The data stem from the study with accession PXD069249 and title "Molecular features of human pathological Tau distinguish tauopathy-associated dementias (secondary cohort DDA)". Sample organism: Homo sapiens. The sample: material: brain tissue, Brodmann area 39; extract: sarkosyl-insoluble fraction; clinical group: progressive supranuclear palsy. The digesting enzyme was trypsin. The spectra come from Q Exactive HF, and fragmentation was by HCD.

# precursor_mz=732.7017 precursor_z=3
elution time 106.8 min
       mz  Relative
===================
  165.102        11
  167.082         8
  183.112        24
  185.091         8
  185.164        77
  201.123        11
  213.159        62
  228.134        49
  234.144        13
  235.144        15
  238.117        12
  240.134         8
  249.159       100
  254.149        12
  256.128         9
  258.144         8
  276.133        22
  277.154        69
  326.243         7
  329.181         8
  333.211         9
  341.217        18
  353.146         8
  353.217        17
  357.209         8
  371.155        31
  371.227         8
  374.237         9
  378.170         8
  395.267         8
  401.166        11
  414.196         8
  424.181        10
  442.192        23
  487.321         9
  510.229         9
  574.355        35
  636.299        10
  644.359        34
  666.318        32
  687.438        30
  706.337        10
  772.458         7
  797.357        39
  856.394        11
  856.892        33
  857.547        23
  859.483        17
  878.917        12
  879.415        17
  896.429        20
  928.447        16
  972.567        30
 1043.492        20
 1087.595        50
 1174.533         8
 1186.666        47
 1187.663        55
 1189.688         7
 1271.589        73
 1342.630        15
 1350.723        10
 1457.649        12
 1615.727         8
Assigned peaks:
- y2 +SK, 234.144
- y3 +V, 333.211
- y6 +PVD, 644.359
- y7 +K, 772.458
- y8 +S, 859.483
- y9 +L, 972.567
- y16++, 878.917
- y17++ +V, 928.447
- b3 +GAV, 228.134
- b4 +L, 341.217
- y16++ isotope, 879.415
Possible identities:
1. GAVLVCDMSSNFLSKPVDVSK (fairly confident)
Chemical formula: C95H158N24O31S2
Monoisotopic mass: 2195.0966 Da
Error: -6.1 ppm
Cleavages seen: 9 of 20
Source protein: Phosphoserine aminotransferase (PSAT1, Q9Y617)
Protein positions: 170-190
Organism: Homo sapiens
Precursor neutral mass: 2195.083 Da